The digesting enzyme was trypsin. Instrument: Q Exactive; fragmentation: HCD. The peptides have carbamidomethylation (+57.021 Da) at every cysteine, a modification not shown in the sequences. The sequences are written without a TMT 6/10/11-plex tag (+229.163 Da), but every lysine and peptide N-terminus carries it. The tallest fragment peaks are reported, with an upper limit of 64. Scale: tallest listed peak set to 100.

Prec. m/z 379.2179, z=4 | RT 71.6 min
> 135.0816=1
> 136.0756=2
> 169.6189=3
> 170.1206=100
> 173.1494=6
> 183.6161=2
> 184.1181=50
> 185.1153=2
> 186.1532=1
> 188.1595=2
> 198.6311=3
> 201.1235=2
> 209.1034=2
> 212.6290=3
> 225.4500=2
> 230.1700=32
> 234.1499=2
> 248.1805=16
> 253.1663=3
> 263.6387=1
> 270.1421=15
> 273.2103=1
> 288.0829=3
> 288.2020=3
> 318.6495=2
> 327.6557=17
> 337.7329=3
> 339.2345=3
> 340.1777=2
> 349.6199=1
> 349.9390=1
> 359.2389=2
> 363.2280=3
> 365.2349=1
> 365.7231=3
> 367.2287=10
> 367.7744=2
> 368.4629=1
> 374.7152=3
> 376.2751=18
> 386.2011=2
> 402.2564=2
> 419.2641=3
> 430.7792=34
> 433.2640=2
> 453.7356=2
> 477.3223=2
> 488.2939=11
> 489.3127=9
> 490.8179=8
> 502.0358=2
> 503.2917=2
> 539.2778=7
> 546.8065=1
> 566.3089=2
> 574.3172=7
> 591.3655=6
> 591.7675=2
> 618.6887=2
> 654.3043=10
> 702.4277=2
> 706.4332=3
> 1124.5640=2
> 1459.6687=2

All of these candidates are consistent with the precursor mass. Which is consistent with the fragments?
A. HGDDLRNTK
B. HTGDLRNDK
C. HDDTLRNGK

A

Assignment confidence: 0.99
Ions assigned: 376.2751 y1 | 477.3223 y2 | 591.3655 y3 | 430.7792 y5^2 | 488.2939 y6^2 | 574.3172 y8^2 | 367.2287 b1 | 184.1181 b1^2 | 212.6290 b2^2 | 539.2778 b3 | 270.1421 b3^2 | 654.3043 b4 | 327.6557 b4^2 | 365.2349 y4-18^2 | 365.7231 y4-17^2 | 318.6495 b4-18^2 | 453.7356 b6-17^2 | 339.2345 a1 | 374.7152 precursor-18^4 | 288.0829 internal-GDD | 230.1700 tag ion